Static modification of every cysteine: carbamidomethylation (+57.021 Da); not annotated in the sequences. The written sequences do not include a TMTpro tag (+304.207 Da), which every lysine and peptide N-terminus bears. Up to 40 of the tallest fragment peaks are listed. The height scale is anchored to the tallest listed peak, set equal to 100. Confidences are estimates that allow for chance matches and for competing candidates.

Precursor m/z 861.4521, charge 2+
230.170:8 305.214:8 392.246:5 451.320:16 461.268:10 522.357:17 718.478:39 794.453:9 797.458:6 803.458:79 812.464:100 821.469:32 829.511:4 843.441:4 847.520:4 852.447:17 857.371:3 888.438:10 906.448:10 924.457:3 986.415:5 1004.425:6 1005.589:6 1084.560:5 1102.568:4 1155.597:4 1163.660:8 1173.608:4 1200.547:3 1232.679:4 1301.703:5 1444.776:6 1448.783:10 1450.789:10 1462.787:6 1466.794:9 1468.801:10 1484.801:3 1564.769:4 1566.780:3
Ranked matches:
#1 SS[Phospho]GTGTEPVAK (95%)
Modifications: phosphorylation on S2 | Chemical formula: C58[13C]14H123N14[15N]4O27P | Theoretical neutral mass: 1720.8894 Da | Mass error: +0.2 ppm | Protein match: Aftiphilin (AFTPH, Q6ULP2) | Observed mass: 1720.890 Da | Order not shown by the fragments: G3-T4, G5-T6, P8-V9
Fragment matches:
230.170 8 ?
305.214 8 intact tag
392.246 5 b1
451.320 16 y1
461.268 10 b2-H3PO4
522.357 17 y2
718.478 39 y4
794.453 9 ?
797.458 6 ?
803.458 79 ?
812.464 100 precursor-H3PO4++
821.469 32 ?
829.511 4 y5-H2O
843.441 4 ?
847.520 4 y5
852.447 17 precursor-H2O++
857.371 3 b6-H2O
888.438 10 ?
906.448 10 b7-H3PO4
924.457 3 ?
986.415 5 b7-H2O
1004.425 6 b7
1005.589 6 y7
1084.560 5 ?
1102.568 4 b9-H3PO4
1155.597 4 ?
1163.660 8 y9
1173.608 4 b10-H3PO4
1200.547 3 b9
1232.679 4 y10-H3PO4
1301.703 5 ?
1444.776 6 ?
1448.783 10 ?
1450.789 10 ?
1462.787 6 ?
1466.794 9 ?
1468.801 10 ?
1484.801 3 ?
1564.769 4 ?
1566.780 3 ?

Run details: The sample was taken from Homo sapiens. The digesting enzyme was trypsin. MS2 spectra: HCD, acquired on Orbitrap Ascend.